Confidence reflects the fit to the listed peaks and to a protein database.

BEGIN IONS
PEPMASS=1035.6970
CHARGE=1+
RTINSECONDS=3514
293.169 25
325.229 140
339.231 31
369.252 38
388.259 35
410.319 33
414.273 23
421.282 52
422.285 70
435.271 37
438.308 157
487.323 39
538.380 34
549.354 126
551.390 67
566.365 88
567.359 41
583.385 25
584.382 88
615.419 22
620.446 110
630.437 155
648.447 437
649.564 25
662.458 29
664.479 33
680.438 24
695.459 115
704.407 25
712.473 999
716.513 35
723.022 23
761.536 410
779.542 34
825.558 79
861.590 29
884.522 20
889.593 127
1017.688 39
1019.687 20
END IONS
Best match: PLLPKVLQK - firm, 99%
Elemental formula: C50H90N12O11
Matched intensity: 78%
Cleavages seen: 7 of 8
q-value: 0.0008
Observed mass: 1034.690 Da
Labelled peaks:
y6: 712.473
b6: 648.447
b7: 761.536
int LPKV: 438.308
b6-H2O: 630.437
int PKV: 325.229
b8: 889.593
y6-NH3: 695.459
a6: 620.446
int PKVLQ: 566.365
y7: 825.558
b4: 421.282
int PKVLQ+i: 567.359
y4: 487.323
p-H2O: 1017.688
y3: 388.259
a8: 861.590
y5: 615.419

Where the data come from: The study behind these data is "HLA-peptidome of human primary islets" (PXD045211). The sample is from Homo sapiens. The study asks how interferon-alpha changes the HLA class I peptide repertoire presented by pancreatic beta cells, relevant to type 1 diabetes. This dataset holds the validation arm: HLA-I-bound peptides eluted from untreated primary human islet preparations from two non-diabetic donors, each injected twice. Sample details: material: pancreatic islets; clinical group: non-diabetic donor; treatment: none (untreated); extract: HLA class I-bound peptides (W6/32 immunoprecipitation). These peptides were analyzed without prior protease digestion. The mass spectrometer used for acquisition was timsTOF SCP.